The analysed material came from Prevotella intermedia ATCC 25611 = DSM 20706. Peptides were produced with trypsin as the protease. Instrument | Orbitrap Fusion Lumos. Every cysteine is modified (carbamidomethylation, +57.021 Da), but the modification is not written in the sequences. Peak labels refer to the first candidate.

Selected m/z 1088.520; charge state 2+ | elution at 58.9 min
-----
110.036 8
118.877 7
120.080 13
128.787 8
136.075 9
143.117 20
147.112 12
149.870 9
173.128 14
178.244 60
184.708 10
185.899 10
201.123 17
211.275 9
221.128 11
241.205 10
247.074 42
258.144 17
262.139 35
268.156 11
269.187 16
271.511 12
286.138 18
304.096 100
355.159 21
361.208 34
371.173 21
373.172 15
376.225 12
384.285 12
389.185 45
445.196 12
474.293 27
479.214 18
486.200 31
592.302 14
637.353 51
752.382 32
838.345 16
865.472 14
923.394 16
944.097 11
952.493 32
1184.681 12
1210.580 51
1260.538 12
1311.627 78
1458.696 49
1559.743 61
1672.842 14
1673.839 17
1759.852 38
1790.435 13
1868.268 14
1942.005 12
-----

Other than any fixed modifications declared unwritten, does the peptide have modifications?
No, nothing to report.

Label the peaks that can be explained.
y1	147.112
y2	262.139
y3	361.208
y4	474.293
y5	637.353
y6	752.382
y7	865.472
y8	952.493
y10	1210.580
y11	1311.627
y12	1458.696
y13	1559.743
y14	1672.842
y15	1759.852
b2	247.074
b3	304.096
b5-H2O	486.200
internal IS-CO	173.128
internal IS	201.123
internal GIS	258.144
internal DGI	286.138
internal DGIS	373.172
internal TFTE	479.214
F immonium	120.080
Y immonium	136.075
y14 isotope	1673.839

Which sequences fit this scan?
MDGISLTFTEESLDYIVDK (very strong, 99%)

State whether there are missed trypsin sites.
Zero missed sites.

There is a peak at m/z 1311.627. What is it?
Peak m/z 1311.627 -> y11: the last 11 residues (TEESLDYIVDK), charge 1+.

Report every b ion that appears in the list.
b2 and b3.

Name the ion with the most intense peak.
m/z 304.096 corresponds to b3, i.e. the first 3 residues (MDG), charge 1+.